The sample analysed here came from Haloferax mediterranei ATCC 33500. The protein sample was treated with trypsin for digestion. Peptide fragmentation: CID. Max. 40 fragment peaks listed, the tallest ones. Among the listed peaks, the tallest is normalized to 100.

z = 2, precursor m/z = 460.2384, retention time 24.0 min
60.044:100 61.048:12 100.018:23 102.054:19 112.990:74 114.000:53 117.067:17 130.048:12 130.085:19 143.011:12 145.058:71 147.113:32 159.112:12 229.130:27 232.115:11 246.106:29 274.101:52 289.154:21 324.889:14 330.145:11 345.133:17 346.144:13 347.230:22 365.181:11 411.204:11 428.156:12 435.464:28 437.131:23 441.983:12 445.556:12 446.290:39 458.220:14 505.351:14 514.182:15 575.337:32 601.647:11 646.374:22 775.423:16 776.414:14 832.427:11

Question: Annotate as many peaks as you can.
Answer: y_1 147.113, y_3 347.230, y_4 446.290, y_5 575.337, y_6 646.374, y_7 775.423, y_8 832.427, b_2 145.058, b_3 274.101, b_4 345.133, y_1-NH3 130.085, a_1 60.044, a_2 117.067, a_3 246.106, imm(E) 102.054, a_1+i 61.048

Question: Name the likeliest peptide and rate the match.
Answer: SGEAEVSLK [secure, 99%]

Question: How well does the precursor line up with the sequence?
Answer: Theoretical m/z = 460.2402, thus error = -3.9 ppm.